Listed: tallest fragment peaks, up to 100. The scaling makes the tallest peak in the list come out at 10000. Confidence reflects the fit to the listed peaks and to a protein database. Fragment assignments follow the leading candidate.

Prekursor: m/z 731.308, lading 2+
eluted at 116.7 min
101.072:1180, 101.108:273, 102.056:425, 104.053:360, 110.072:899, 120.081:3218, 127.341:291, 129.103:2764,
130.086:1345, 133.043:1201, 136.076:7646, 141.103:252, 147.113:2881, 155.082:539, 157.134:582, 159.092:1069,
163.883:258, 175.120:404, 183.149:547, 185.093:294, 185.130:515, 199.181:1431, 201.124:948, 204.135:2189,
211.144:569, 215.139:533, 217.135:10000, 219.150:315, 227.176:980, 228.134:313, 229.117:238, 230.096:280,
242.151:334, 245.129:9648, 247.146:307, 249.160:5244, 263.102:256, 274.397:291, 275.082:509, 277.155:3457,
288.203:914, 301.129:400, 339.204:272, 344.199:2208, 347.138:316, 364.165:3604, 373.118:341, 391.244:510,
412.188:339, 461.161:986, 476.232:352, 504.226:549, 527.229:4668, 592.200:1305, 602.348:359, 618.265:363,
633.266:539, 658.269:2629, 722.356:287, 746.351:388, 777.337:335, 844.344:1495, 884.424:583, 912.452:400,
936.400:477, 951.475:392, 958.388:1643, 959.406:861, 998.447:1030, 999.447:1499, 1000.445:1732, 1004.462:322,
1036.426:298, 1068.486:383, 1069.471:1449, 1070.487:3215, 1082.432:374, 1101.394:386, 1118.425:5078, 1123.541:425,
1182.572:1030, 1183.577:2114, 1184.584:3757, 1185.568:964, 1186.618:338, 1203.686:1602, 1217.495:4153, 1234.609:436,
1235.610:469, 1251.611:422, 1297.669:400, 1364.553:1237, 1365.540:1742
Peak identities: y(1) +K = 147.11, y(2) +G = 204.14, y(3) +C[Carbamidomethyl] = 364.17, y(4) +Y = 527.23, y(5) +M = 658.27, y(6) +W = 844.34, y(7) +N = 958.39, y(8) +C[Carbamidomethyl] = 1118.43, y(9) +V = 1217.50, y(10) +F = 1364.55, b(2) +PF = 245.13, b(3) +V = 344.20, b(4) +C[Carbamidomethyl] = 504.23, b(5) +N = 618.27, y(1)-H2O = 129.10, y(1)-NH3 = 130.09, y(3)-NH3 = 347.14, y(8)-NH3 = 1101.39, a(2) = 217.14, a(4) = 476.23, int(FV-CO) = 219.15, int(FV) = 247.15, int(C[Carbamidomethyl]N) = 275.08, int(NW) = 301.13, int(C[Carbamidomethyl]NW) = 461.16, int(C[Carbamidomethyl]NWM) = 592.20, immonium K = 101.11, immonium M = 104.05, immonium F = 120.08, immonium C(cam) = 133.04, immonium Y = 136.08, immonium W = 159.09
Peptide call: PFVC[Carbamidomethyl]NWMYC[Carbamidomethyl]GK
Est. probability: 99%
Calculated monoisotopic mass: 1460.6039 Da; From protein: Transcription factor Sp3 (SP3, Q02447); Location: 650-660; Protein's organism: Homo sapiens; Order not shown by the fragments: none

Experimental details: Organism of origin: Homo sapiens. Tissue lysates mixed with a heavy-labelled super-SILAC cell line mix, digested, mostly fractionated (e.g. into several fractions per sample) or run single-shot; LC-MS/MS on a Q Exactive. The sample: material: cell line. Cleavage enzyme: trypsin. Ion dissociation was performed by HCD.